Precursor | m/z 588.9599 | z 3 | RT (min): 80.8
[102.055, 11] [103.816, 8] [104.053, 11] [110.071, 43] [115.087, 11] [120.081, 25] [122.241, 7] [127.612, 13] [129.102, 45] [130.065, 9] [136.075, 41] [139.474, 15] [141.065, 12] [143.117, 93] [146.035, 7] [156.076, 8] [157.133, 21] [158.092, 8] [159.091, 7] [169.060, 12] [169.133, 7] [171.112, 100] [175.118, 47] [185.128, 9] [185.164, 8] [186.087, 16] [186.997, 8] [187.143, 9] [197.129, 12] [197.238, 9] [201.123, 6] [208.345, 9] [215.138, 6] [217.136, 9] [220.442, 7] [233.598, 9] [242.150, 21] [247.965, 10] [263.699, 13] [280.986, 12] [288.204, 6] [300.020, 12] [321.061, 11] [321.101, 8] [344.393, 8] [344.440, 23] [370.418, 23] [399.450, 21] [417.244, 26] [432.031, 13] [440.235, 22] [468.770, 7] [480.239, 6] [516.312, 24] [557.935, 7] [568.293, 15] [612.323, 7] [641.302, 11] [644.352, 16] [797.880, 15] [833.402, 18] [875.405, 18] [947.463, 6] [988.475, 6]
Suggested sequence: VAALEGDVLGSYQHGAR with a sodium ion in place of a proton (+21.982 Da); the site is not settled (90%)
Source protein: Elongation factor Ts (tsf, P0A6P3); Residues: 135-151; Observed mass: 1763.858 Da
Identified fragments:
[102.055, 11] [immonium E] [103.816, 8] [?] [104.053, 11] [?] [110.071, 43] [immonium H] [115.087, 11] [?] [120.081, 25] [?] [122.241, 7] [?] [127.612, 13] [?] [129.102, 45] [?] [130.065, 9] [?] [136.075, 41] [immonium Y] [139.474, 15] [?] [141.065, 12] [?] [143.117, 93] [a2] [146.035, 7] [?] [156.076, 8] [?] [157.133, 21] [internal-AL-CO] [158.092, 8] [y1-NH3] [159.091, 7] [?] [169.060, 12] [?] [169.133, 7] [?] [171.112, 100] [b2] [175.118, 47] [y1] [185.128, 9] [internal-AL] [185.164, 8] [?] [186.087, 16] [?] [186.997, 8] [?] [187.143, 9] [?] [197.129, 12] [?] [197.238, 9] [?] [201.123, 6] [?] [208.345, 9] [?] [215.138, 6] [?] [217.136, 9] [?] [220.442, 7] [?] [233.598, 9] [?] [242.150, 21] [b3] [247.965, 10] [?] [263.699, 13] [?] [280.986, 12] [?] [288.204, 6] [?] [300.020, 12] [?] [321.061, 11] [?] [321.101, 8] [?] [344.393, 8] [?] [344.440, 23] [?] [370.418, 23] [?] [399.450, 21] [?] [417.244, 26] [?] [432.031, 13] [?] [440.235, 22] [y4] [468.770, 7] [?] [480.239, 6] [?] [516.312, 24] [?] [557.935, 7] [?] [568.293, 15] [y5] [612.323, 7] [?] [641.302, 11] [y12²⁺] [644.352, 16] [?] [797.880, 15] [y15²⁺] [833.402, 18] [y16²⁺] [875.405, 18] [y8] [947.463, 6] [b10] [988.475, 6] [?]

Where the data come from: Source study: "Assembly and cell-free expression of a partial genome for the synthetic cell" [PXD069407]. Conditions of this sample: material: cell-free expression reaction (PURE system); time: 16 h at 37 °C; extract: tryptic digest. Cleaved with trypsin. The peptides were measured on Q Exactive.